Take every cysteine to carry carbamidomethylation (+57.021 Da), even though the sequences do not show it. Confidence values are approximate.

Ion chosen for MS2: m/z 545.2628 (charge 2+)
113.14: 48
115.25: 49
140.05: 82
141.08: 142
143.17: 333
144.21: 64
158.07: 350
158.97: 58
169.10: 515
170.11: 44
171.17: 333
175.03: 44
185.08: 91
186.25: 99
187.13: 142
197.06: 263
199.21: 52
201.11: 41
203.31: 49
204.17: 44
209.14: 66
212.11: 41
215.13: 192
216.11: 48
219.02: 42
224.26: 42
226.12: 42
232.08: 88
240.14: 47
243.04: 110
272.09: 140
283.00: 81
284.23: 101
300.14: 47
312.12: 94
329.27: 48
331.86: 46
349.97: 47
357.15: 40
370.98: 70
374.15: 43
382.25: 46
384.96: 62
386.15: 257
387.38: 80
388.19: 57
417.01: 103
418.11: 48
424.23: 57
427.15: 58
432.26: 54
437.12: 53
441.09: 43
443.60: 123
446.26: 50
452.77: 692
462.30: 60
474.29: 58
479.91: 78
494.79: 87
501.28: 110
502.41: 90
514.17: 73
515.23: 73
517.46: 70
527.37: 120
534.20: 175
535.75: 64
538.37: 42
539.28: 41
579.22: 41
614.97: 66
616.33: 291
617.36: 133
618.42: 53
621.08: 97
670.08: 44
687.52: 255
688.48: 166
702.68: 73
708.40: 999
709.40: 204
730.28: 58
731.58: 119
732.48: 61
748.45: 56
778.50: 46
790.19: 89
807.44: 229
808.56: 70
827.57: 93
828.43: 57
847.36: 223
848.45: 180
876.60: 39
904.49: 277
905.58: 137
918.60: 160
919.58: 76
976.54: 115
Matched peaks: 175.03 = y1 +R | 437.12 = y3 +MM | 534.20 = y4 +P | 621.08 = y5 +S | 708.40 = y6 +S | 807.44 = y7 +V | 904.49 = y8 +P | 452.77 = y8++ | 186.25 = b2 +NA | 283.00 = b3 +P | 382.25 = b4 +V | 169.10 = b2-NH3 | 538.37 = b6-H2O | 158.07 = a2 | 709.40 = y6 isotope | 808.56 = y7 isotope | 905.58 = y8 isotope
Peptide: NAPVSSPMMR (confidence 99%)
Modifications: none
Monoisotopic mass: 1088.5107 Da
Matched intensity: 35%
Cleavages seen: 7 of 9
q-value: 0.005
Source protein: Two component transcriptional regulator (mxcE, A0A2N9AJF2)
Position in protein: 2-11
Protein's organism: Methylorubrum extorquens
Residues whose order the peaks leave open: N1-A2

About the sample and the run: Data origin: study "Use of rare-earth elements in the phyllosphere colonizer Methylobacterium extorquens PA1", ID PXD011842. Species sampled: Methylorubrum extorquens PA1. Recorded for this sample: strain: PA1; material: bacterial cells. The peptides result from digestion with trypsin. MS2 spectra: HCD, acquired on Orbitrap Fusion. Fragment m/z values are accurate only to about 0.5.